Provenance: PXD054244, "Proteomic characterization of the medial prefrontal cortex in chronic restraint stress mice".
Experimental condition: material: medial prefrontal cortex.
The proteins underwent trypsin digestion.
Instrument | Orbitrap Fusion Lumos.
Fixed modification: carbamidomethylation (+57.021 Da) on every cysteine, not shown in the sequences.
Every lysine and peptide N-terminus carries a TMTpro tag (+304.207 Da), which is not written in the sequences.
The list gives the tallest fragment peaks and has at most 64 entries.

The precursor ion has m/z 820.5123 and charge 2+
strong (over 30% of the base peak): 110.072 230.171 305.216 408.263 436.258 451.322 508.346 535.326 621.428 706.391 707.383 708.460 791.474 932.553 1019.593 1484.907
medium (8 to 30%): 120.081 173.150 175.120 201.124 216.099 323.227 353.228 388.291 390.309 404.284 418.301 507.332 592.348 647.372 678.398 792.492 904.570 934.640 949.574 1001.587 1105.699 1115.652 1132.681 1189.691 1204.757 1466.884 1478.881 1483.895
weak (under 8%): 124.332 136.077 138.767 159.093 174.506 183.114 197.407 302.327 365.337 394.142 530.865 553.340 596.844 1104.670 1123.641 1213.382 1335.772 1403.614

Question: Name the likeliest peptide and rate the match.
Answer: MVGNLLSLGK, secure

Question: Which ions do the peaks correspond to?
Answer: {"internal-LS-H2O": 183.114, "internal-LS": 201.124, "whole tag": 305.216, "a1": 408.263, "b1": 436.258, "y1": 451.322, "a2": 507.332, "y2": 508.346, "b2": 535.326, "b3": 592.348, "y3": 621.428, "a4": 678.398, "b4": 706.391, "y4": 708.460, "a6": 904.570, "b6": 932.553, "y6": 934.640, "b7-H2O": 1001.587, "b7": 1019.593, "y8": 1105.699, "b8-NH3": 1115.652, "b8": 1132.681, "b9": 1189.691, "y9": 1204.757}

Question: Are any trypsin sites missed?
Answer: None were missed.

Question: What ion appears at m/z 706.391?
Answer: The peak at m/z 706.391 comes from b4, that is, the first 4 residues (MVGN), charge 1+.

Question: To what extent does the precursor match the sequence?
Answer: Computed m/z 820.5067, giving +6.9 ppm error.